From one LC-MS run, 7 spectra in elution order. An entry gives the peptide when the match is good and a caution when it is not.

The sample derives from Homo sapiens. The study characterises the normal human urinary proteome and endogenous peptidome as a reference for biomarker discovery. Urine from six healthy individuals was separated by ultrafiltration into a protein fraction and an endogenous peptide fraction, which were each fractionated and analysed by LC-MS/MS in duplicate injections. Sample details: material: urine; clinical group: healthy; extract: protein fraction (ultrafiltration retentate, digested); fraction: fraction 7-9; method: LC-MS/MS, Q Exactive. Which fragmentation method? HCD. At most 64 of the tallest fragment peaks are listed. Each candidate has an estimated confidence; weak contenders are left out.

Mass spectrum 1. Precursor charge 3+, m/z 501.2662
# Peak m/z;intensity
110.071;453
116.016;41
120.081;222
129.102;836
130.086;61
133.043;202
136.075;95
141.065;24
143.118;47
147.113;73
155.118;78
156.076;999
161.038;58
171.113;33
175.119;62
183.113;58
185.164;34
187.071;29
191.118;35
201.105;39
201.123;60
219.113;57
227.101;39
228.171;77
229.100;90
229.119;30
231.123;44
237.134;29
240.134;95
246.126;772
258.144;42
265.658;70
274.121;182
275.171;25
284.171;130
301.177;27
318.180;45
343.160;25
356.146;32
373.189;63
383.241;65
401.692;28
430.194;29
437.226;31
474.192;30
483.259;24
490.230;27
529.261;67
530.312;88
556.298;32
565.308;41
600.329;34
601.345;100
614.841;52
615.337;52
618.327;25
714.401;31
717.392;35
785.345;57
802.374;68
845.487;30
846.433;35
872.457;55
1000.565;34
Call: C(cam)LVEKGDVAFVKH
Certainty: 99%
Assigned peaks: {"110.071": "imm(H)", "120.081": "imm(F)", "133.043": "a_1", "143.118": "VA-CO internal", "156.076": "y_1", "171.113": "VA internal", "191.118": "AF-CO internal", "201.123": "VE-CO internal", "219.113": "AF internal", "228.171": "VK internal", "229.119": "VE internal", "240.134": "EK-H2O internal", "246.126": "a_2", "258.144": "EK internal", "265.658": "y_4++", "274.121": "b_2", "284.171": "y_2", "301.177": "y_5++", "318.180": "VAF internal", "343.160": "GDVA internal", "373.189": "b_3", "383.241": "y_3", "401.692": "b_7++", "430.194": "EKGD internal", "530.312": "y_4", "556.298": "y_10-H2O++", "565.308": "y_10++", "601.345": "y_5", "614.841": "y_11++", "615.337": "y_11++ isotope", "785.345": "b_7-NH3", "802.374": "b_7", "872.457": "y_8", "1000.565": "y_9"}

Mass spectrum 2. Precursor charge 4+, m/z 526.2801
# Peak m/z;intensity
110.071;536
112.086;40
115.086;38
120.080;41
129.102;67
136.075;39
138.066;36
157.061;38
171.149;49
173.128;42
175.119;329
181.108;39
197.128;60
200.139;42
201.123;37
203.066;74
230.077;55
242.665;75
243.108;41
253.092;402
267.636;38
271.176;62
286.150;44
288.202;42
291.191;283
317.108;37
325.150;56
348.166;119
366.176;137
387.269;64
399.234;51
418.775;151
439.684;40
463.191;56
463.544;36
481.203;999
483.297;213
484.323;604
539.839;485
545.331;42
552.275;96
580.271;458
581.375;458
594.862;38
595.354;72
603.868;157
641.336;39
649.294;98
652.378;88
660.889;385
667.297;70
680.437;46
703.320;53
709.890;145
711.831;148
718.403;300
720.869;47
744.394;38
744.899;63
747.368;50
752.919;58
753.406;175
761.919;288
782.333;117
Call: HDLDVSDNQLERVPPVIR
Certainty: 99%
Assigned peaks: {"110.071": "imm(H)", "112.086": "imm(R-NH3)", "175.119": "y_1", "197.128": "VP internal", "203.066": "SD internal", "230.077": "DN internal", "242.665": "y_4++", "243.108": "NQ internal", "253.092": "b_2", "271.176": "y_2-NH3", "286.150": "ER internal", "288.202": "y_2", "291.191": "y_5++", "317.108": "SDN internal", "325.150": "b_6-H2O++", "348.166": "b_3-H2O", "366.176": "b_3", "387.269": "y_3", "399.234": "LER internal", "418.775": "y_7++", "439.684": "b_8-H2O++", "463.191": "b_4-H2O", "481.203": "b_4", "483.297": "y_8++", "484.323": "y_4", "539.839": "y_9++", "552.275": "a_5", "580.271": "b_5", "581.375": "y_5", "594.862": "y_10-H2O++", "595.354": "y_10-NH3++", "603.868": "y_10++", "649.294": "b_6-H2O", "652.378": "y_11-NH3++", "660.889": "y_11++", "667.297": "b_6", "680.437": "y_6", "703.320": "b_12-NH3++", "709.890": "y_12-NH3++", "711.831": "b_12++", "718.403": "y_12++", "752.919": "y_13-H2O++", "753.406": "y_13-NH3++", "761.919": "y_13++", "782.333": "b_7"}

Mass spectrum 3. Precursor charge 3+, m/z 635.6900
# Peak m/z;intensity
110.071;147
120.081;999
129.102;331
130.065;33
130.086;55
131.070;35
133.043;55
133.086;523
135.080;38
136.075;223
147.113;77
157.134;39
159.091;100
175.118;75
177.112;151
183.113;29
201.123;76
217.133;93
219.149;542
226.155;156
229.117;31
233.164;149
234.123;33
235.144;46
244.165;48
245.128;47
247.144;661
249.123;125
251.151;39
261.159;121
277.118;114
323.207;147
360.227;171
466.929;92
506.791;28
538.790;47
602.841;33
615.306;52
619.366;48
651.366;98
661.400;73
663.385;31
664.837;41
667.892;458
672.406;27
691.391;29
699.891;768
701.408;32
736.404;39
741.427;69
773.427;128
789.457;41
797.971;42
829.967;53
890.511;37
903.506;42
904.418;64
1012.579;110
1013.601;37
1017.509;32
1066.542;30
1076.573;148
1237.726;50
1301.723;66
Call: VFLFPPKPKDTLM(ox)ISR
Certainty: 90%
Assigned peaks: {"120.081": "imm(F)", "175.118": "y_1", "183.113": "IS-H2O internal", "201.123": "IS internal", "217.133": "FP-CO internal", "219.149": "a_2", "226.155": "PK internal", "233.164": "FL-CO internal", "245.128": "FP internal", "247.144": "b_2", "261.159": "FL internal", "323.207": "PPK internal", "360.227": "b_3", "506.791": "y_9-CH4SO++", "538.790": "y_9++", "602.841": "y_10++", "619.366": "y_11-CH4SO++", "651.366": "y_11++", "663.385": "PPKPKD internal", "667.892": "y_12-CH4SO++", "672.406": "y_6-CH4SO", "699.891": "y_12++", "701.408": "b_6", "736.404": "y_6", "741.427": "y_13-CH4SO++", "773.427": "y_13++", "797.971": "y_14-CH4SO++", "829.967": "y_14++", "903.506": "y_15++", "1012.579": "y_9-CH4SO", "1076.573": "y_9", "1237.726": "y_11-CH4SO", "1301.723": "y_11"}

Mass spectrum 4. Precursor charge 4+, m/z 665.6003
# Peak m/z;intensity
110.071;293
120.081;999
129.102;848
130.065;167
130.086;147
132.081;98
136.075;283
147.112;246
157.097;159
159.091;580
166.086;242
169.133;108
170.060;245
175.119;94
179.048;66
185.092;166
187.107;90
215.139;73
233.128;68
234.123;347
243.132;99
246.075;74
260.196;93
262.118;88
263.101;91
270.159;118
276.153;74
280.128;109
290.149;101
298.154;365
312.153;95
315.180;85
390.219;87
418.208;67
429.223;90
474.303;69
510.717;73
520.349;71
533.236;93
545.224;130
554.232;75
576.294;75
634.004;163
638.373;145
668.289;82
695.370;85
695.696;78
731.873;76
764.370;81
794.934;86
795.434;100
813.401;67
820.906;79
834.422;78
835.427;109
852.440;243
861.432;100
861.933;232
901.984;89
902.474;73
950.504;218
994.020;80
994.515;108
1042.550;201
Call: WKNFPSPVDAAFRQGHN(deam)SVFLIK
Certainty: 55%
Next best: WKNFPSPVDAAFRQ(deam)GHNSVFLIK, 45%
The fragments leave the site open.
Assigned peaks (first sequence): {"110.071": "imm(H)", "120.081": "imm(F)", "129.102": "y_1-H2O", "130.086": "y_1-NH3", "147.112": "y_1", "157.097": "PS-CO internal", "159.091": "imm(W)", "185.092": "PS internal", "187.107": "SV internal", "234.123": "NF-CO internal", "260.196": "y_2", "262.118": "NF internal", "290.149": "AAF internal", "298.154": "b_2-NH3", "312.153": "PVD internal", "315.180": "b_2", "429.223": "b_3", "520.349": "y_4", "576.294": "b_4", "634.004": "y_17+++", "695.370": "y_19+++", "794.934": "y_14++", "795.434": "y_14++ isotope", "852.440": "y_15++", "901.984": "y_16++", "950.504": "y_17++", "994.020": "y_18++", "994.515": "y_18++ isotope", "1042.550": "y_19++"}

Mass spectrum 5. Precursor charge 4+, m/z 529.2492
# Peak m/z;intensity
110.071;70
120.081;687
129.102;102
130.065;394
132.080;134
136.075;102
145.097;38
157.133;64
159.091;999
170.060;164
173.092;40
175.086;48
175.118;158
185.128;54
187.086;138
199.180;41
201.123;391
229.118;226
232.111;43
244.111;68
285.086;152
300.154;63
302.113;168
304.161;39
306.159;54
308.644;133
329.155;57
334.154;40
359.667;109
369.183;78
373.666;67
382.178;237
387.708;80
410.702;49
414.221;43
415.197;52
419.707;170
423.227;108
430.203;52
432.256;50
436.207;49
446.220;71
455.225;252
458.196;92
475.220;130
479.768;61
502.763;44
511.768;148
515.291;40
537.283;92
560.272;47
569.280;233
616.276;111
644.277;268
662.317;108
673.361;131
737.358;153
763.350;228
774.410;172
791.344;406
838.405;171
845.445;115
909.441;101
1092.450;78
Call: GDREWFWDLATGTM(ox)KER
Certainty: 99%
Assigned peaks: {"120.081": "imm(F)", "145.097": "AT-CO internal", "157.133": "LA-CO internal", "159.091": "imm(W)", "173.092": "AT internal", "175.118": "y_1", "185.128": "LA internal", "201.123": "DL-CO internal", "229.118": "DL internal", "300.154": "DLA internal", "302.113": "WD internal", "304.161": "y_2", "306.159": "WF-CO internal", "329.155": "b_3", "334.154": "WF internal", "369.183": "y_6++", "387.708": "y_7-CH4SO++", "410.702": "y_7-H2O++", "415.197": "WDL internal", "419.707": "y_7++", "423.227": "y_8-CH4SO++", "430.203": "a_4", "432.256": "y_3", "446.220": "y_8-H2O++", "455.225": "y_8++", "458.196": "b_4", "479.768": "y_9-CH4SO++", "502.763": "y_9-H2O++", "511.768": "y_9++", "515.291": "y_4-CH4SO", "537.283": "y_10-CH4SO++", "560.272": "y_10-H2O++", "569.280": "y_10++", "644.277": "b_5", "662.317": "y_11++", "673.361": "y_6-CH4SO", "737.358": "y_6", "763.350": "a_6", "774.410": "y_7-CH4SO", "791.344": "b_6", "838.405": "y_7", "845.445": "y_8-CH4SO", "909.441": "y_8", "1092.450": "b_8"}

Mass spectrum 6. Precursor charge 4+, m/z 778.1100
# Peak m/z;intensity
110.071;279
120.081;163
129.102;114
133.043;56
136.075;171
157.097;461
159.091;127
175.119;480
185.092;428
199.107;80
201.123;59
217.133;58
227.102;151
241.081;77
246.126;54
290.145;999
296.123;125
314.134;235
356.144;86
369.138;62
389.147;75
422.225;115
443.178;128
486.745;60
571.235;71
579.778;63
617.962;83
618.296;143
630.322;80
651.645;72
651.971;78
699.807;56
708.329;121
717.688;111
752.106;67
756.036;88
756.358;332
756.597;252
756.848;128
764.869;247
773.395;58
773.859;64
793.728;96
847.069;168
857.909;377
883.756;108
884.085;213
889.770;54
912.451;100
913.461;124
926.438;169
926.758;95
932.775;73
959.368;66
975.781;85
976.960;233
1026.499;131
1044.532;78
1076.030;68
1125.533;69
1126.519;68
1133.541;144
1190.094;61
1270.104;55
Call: SPEEQC(cam)LDVVTHWIQEGEEGRPKDDR
Certainty: 99%
Assigned peaks: {"110.071": "imm(H)", "133.043": "imm(C(cam))", "157.097": "a_2", "159.091": "imm(W)", "175.119": "y_1", "185.092": "b_2", "199.107": "PE-CO internal", "201.123": "VT internal", "227.102": "PE internal", "290.145": "y_2", "296.123": "b_3-H2O", "314.134": "b_3", "356.144": "PEE internal", "389.147": "C(cam)LD internal", "422.225": "y_7++", "443.178": "b_4", "486.745": "y_8++", "571.235": "b_5", "579.778": "y_10++", "617.962": "y_15+++", "618.296": "y_15+++ isotope", "630.322": "y_5", "651.645": "y_16+++", "708.329": "y_12++", "717.688": "y_18+++", "756.036": "y_19+++", "756.358": "y_13-NH3++", "764.869": "y_13++", "773.859": "p-NH3++++", "793.728": "y_20+++", "847.069": "y_21+++", "857.909": "y_14++", "926.438": "y_15++", "932.775": "y_23+++", "959.368": "b_8", "975.781": "y_24+++", "976.960": "y_16++", "1026.499": "y_17++", "1076.030": "y_18++", "1133.541": "y_19++", "1190.094": "y_20++", "1270.104": "y_21++"}

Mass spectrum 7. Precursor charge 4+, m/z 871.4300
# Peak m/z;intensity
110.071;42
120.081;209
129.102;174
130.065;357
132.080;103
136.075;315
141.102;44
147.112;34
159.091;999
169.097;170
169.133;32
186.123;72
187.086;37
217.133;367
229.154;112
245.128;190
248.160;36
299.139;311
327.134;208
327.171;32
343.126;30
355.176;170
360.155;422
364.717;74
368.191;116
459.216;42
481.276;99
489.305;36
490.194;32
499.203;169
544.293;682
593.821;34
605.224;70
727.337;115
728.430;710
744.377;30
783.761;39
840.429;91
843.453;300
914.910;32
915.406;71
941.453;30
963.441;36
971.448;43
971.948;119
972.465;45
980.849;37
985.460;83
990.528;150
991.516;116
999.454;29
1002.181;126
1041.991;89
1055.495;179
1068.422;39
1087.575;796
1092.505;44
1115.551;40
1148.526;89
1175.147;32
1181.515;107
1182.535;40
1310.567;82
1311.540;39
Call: YYYDGKDYIEFNKEIPAWVPFDPAAQITK via the M+1 peak
Certainty: 90%
Assigned peaks: {"120.081": "imm(F)", "129.102": "y_1-H2O", "136.075": "imm(Y)", "141.102": "PA-CO internal", "147.112": "y_1", "159.091": "imm(W)", "169.097": "PA internal", "186.123": "GK internal", "217.133": "PF-CO internal", "245.128": "PF internal", "248.160": "y_2", "299.139": "a_2", "327.134": "b_2", "355.176": "PAW internal", "360.155": "PFD internal", "364.717": "y_7++", "368.191": "PAAQ internal", "481.276": "PAAQI internal", "489.305": "y_4", "490.194": "b_3", "544.293": "y_10++", "593.821": "y_11++", "605.224": "b_4", "728.430": "y_7", "843.453": "y_8", "914.910": "b_14++", "915.406": "b_14++ isotope", "971.448": "b_15++", "971.948": "b_15++ isotope", "990.528": "y_9", "1055.495": "b_17++", "1068.422": "b_8", "1087.575": "y_10", "1148.526": "b_18++", "1181.515": "b_9", "1310.567": "b_10"}